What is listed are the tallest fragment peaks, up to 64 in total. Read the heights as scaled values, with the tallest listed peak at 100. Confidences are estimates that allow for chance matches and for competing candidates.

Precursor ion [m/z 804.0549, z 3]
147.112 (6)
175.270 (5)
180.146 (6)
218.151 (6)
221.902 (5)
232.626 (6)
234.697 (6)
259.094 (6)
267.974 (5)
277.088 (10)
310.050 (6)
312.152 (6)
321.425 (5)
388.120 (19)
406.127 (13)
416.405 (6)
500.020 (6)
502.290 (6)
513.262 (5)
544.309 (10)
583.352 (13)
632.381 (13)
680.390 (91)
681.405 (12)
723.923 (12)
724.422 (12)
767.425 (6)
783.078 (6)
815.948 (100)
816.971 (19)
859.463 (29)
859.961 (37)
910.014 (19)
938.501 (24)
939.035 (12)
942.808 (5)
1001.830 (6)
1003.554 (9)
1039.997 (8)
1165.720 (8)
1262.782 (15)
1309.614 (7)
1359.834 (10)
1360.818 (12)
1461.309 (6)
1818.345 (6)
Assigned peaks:
147.112: y1 +K
218.151: y2 +A
680.390: y14++
767.425: y16++ +SS
815.948: y17++ +P
859.463: y18++ +S
938.501: y20++ +GT
259.094: b2 +EE
406.127: b3 +M[+15.9949]
388.120: b3-H2O
859.961: y18++ iso1
Match: EEM[+15.9949]EGTSPSSPPPSGVRSPPGLAK - strong
Chemical formula: C101H164N28O38S; Calculated monoisotopic mass: 2409.1482 Da; Explained intensity: 53%; Bond coverage: 9 of 23

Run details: Organism of origin: Homo sapiens. These are HCD spectra.